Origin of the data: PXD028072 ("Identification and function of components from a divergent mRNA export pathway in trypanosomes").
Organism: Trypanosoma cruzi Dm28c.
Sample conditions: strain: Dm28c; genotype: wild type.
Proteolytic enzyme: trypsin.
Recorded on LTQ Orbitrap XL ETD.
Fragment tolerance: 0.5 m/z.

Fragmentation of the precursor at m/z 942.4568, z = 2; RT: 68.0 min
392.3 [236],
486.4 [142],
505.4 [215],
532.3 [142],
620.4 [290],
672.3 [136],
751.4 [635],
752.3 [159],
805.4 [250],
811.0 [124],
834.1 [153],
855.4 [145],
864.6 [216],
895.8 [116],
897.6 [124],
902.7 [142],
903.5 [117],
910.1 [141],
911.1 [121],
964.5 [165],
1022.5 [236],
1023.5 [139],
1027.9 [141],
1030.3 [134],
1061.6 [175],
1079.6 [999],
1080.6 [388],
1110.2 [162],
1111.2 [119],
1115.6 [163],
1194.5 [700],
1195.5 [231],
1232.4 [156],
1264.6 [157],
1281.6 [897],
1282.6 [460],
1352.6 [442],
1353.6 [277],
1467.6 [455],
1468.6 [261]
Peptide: VGLFDASDGTGIMDLTSGK, 0.99
Mods: none
Monoisotopic mass: 1882.8982 Da
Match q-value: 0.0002
Protein: Uncharacterized protein (TCDM_08678, V5D7N3)
Location: 2578-2596
Species: Trypanosoma cruzi
Observed mass: 1882.899 Da
Fragment matches:
y4: 392.3
y5 +L: 505.4
y6 +D: 620.4
y7 +M: 751.4
y10 +TGI: 1022.5
y11 +G: 1079.6
y12 +D: 1194.5
y13 +S: 1281.6
y14 +A: 1352.6
y15 +D: 1467.6
b5: 532.3
b8 +ASD: 805.4
b13: 1264.6
y11-H2O: 1061.6
b7-H2O: 672.3
b12-H2O: 1115.6
y8 or y17^2: 864.6
y7 13C: 752.3
y10 13C: 1023.5
y11 13C: 1080.6
y12 13C: 1195.5
y13 13C: 1282.6
y14 13C: 1353.6
y15 13C: 1468.6